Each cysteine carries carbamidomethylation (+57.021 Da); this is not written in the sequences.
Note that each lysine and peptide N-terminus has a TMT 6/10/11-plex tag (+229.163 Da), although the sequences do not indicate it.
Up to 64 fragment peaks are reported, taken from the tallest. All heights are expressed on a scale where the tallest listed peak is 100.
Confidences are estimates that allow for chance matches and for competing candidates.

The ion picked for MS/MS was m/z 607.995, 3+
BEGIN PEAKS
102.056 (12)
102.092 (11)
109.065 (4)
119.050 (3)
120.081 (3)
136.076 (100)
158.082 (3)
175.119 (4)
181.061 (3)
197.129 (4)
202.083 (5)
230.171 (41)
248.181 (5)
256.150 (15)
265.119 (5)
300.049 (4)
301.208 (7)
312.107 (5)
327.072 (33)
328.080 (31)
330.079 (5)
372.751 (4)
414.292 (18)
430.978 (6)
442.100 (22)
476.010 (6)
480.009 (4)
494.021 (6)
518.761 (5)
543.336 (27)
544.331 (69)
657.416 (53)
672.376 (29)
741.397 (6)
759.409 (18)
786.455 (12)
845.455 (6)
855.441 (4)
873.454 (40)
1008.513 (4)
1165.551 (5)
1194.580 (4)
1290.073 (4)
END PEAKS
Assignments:
* 136.076 = imm. Y
* 544.331 = y3
* 657.416 = y4
* 230.171 = tag ion
* 873.454 = b6
* 672.376 = b4
* 543.336 = b3
* 759.409 = b5
* 414.292 = b2
* 786.455 = y5
* 102.056 = imm. E
* 301.208 = b1
* 845.455 = a6
* 741.397 = b5-H2O
* 202.083 = internal-SN
* 1165.551 = b8
* 855.441 = b6-H2O
Likeliest peptide: ALEESNYELE[Dehydrated]GK
Reliability: high, 90%
Modifications: dehydration on E10 | Molecular formula: C75[13C]8H130N16[15N]2O27 | Matched intensity: 69% | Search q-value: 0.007 | Precursor neutral mass: 1820.963 Da

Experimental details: The biological material was derived from Mus musculus. The study asks how the depalmitoylation enzyme APT1 (Lypla1) shapes insulin secretion and β-cell failure in diabetes. Palmitoylated proteins were enriched by acyl-resin assisted capture from pancreatic islets of APT1 global knockout mice and profiled by TMT-labelled proteomics to find APT1 substrates, leading to Scamp1. Experimental condition: material: pancreatic islets; extract: acyl-RAC palmitoylated protein enrichment. The protease used was trypsin. Acquisition instrument: Q Exactive HF.